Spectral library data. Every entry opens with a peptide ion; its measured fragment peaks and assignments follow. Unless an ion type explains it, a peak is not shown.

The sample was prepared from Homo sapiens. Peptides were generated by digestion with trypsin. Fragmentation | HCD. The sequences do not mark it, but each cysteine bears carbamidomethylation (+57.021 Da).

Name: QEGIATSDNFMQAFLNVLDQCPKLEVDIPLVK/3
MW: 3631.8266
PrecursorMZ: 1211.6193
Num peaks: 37
101.072 16 a1
120.081 41 imm. F
129.103 22 y1-18
147.113 24 y1
183.150 17 internal-IP-28
185.129 12 internal-IA
211.145 18 internal-IP
228.135 11 internal-LN
242.150 18 internal-GIA
246.181 23 y2
258.109 30 b2
315.131 45 b3
410.205 15 b4-18
411.188 33 b4-17
428.215 29 b4
456.318 100 y4
482.224 35 b5-17
499.253 14 b5
569.404 47 y5
583.277 15 b6-17
827.443 16 y14^2
883.984 8 y15^2
884.487 12 y15^2 13C
1046.443 14 b10-17
1047.085 16 y18^2
1120.621 21 y19^2
1156.131 22 y20^2
1156.632 35 y20^2 13C
1205.607 17 precursor-18^3
1205.935 61 precursor-17^3
1220.161 14 y21^2
1250.765 14 y11
1285.684 20 y22^2
1416.227 11 y24^2
1517.268 14 y26^2
1567.790 23 y27^2
1603.307 21 y28^2
Estimated probability: 0.99

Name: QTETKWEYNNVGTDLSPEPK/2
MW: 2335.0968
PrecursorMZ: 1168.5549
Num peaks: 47
102.055 5 imm. E
129.102 50 y1-18
147.113 7 y1
185.092 7 internal-SP
212.102 8 b2-18
213.087 7 b2-17
226.155 17 y2-18
227.103 6 internal-PE
230.114 11 b2
230.149 16 internal-TK
244.165 100 y2
341.144 9 b3-18
355.195 5 y3-18
359.154 8 b3
442.191 10 b4-18
443.178 10 b4-17
460.202 9 b4
470.261 56 y4
557.293 33 y5
570.288 14 b5-18
571.278 5 b5-17
588.299 7 b5
670.377 29 y6
756.364 5 b6-18
757.351 16 b6-17
774.378 8 b6
785.402 10 y7
885.406 7 b7-18
903.415 8 b7
938.957 6 y16^2
939.455 8 y16^2 13C
943.471 42 y9
989.476 7 y17^2
989.983 9 y17^2 13C
1042.541 12 y10
1053.995 4 y18^2
1066.474 5 b8
1156.585 13 y11
1159.551 38 precursor-18^2
1160.045 88 precursor-17^2
1163.490 5 b9-17
1270.621 16 y12
1376.598 4 b11-17
1433.692 25 y13
1562.733 23 y14
1649.706 7 b14-17
1748.801 30 y15
Estimated probability: 0.99